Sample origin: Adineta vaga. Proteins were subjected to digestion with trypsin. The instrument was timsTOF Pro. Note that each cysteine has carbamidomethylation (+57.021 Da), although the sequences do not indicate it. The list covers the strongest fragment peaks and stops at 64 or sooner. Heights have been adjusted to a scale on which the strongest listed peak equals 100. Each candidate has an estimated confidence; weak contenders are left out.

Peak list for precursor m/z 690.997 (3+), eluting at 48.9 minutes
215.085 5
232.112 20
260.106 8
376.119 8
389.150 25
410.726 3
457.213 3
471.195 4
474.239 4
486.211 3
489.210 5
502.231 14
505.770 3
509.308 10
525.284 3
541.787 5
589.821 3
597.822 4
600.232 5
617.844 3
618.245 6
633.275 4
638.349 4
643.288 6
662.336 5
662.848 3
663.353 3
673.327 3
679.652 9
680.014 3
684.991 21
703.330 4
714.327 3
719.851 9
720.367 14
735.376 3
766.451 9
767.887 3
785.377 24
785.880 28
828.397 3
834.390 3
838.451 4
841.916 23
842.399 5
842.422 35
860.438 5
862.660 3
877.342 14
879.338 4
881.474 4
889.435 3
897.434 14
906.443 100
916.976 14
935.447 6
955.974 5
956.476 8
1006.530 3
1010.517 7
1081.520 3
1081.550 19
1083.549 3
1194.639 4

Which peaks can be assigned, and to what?
509.308 y4+, 638.349 y5+, 766.451 y6+, 881.474 y7+, 1010.517 y8+, 505.770 y8++, 1081.550 y9+, 1194.639 y10+, 597.822 y10++, 662.336 y11++, 719.851 y12++, 785.377 y13++, 841.916 y14++, 906.443 y15++, 955.974 y16++, 260.106 b2+, 389.150 b3+, 502.231 b4+, 633.275 b5+, 877.342 b7+, 897.434 y15-H2O++, 232.112 a2+, 474.239 a4+, 684.991 precursor-H2O+++, 376.119 internal-MDE, 785.880 y13++ isotope, 842.422 y14++ isotope, 956.476 y16++ isotope

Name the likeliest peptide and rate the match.
CVELMDEIAEDKESFKK - confident

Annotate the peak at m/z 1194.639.
mz=1194.639; ion=y10+; description=the last 10 residues (IAEDKESFKK), charge 1+

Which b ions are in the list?
b2, b3, b4, b5 and b7.

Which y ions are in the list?
y4, y5, y6, y7, y8, y9, y10, y11, y12, y13, y14, y15 and y16.